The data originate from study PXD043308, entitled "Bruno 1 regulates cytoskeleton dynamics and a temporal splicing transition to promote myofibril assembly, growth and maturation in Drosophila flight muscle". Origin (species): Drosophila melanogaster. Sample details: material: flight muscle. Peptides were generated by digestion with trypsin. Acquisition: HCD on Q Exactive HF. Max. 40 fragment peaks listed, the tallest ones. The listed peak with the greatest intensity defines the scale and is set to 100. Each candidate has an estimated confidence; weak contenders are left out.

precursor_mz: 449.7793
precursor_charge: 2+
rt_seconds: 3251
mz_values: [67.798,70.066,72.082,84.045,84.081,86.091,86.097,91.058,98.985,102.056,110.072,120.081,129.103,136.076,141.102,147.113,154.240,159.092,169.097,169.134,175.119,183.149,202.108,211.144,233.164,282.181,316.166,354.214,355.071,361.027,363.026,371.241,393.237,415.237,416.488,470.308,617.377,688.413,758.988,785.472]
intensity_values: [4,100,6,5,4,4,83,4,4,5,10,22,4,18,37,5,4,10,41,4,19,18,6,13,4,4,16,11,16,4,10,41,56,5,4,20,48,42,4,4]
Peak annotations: 70.07 is P immonium; 86.10 is L/I immonium; 393.24 is y7 2+; 617.38 is y5; 688.41 is y6; 169.10 is PA internal; 371.24 is y3; 141.10 is PA-CO internal; 120.08 is F immonium; 470.31 is y4; 175.12 is y1; 183.15 is a2; 316.17 is PAF internal; 211.14 is b2; 354.21 is y3-NH3; 72.08 is V immonium; 415.24 is PAFV internal; 282.18 is b3; 785.47 is y7
Hits:
- LPAFVPVR [99%]
Modified residues: none
Formula: C44H71N11O9
Precursor mass error: +0.5 ppm
Cleavages seen: 6 of 7
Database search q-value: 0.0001
Source protein: EG:34F3.10 protein (EG:34F3.10, Q9XZT0)
Residues: 209-216
Precursor neutral mass: 897.544 Da
Residues the ladder does not order: P6-V7